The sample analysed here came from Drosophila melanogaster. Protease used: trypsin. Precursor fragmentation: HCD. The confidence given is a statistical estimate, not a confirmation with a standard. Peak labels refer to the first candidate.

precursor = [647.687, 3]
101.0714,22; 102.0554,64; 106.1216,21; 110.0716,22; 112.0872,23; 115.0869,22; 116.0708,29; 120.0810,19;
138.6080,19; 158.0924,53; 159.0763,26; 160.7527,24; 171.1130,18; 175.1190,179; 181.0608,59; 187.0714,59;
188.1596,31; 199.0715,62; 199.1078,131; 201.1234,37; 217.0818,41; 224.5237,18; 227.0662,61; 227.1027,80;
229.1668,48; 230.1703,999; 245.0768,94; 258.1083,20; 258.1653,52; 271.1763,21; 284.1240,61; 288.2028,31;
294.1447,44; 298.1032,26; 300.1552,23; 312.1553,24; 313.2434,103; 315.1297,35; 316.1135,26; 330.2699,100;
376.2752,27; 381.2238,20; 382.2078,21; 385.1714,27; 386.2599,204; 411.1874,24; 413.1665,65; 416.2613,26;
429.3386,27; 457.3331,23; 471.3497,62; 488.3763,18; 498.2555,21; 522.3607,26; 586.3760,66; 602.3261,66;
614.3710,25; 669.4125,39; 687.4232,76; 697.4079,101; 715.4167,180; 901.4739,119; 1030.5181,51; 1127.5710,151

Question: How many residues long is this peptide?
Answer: The peptide is 15 residues long.

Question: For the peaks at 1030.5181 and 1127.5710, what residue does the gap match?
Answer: Gap of 97.0529 observed, consistent with residue mass 97.0528 for proline (P).

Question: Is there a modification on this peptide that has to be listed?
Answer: Yes, record a TMT 6/10/11-plex tag on K4.

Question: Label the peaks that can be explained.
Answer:
ion	m/z
y1 +R	175.1190
y2 +L	288.2028
y3 +Q	416.2613
y5 +GE	602.3261
y8 +GEL	901.4739
y9 +E	1030.5181
y10 +P	1127.5710
b2 +ED	245.0768
b4 +LK(+229.16)	715.4167
y1-NH3	158.0924
y2-NH3	271.1763
b2-H2O	227.0662
b4-H2O	697.4079
a1	102.0554
a2	217.0818
a4	687.4232
PEG internal	284.1240
EGE-H2O internal	298.1032
GEL internal	300.1552
GEQ internal	315.1297
EGE internal	316.1135
PEGE internal	413.1665
DLK(+229.16) internal	586.3760
imm(Q)	101.0714
imm(R-NH3)	112.0872
intact tag	230.1703

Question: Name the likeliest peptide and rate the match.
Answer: EDLK(+229.16)VPEGELGEQLR, probability 98%

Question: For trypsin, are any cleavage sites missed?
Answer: Uncut after K4; total 1.

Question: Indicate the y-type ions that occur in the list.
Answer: y1, y2, y3, y5, y8, y9 and y10.

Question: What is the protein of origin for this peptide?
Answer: Eukaryotic translation initiation factor 5A (eEF5, Q9GU68), residues 112 to 126.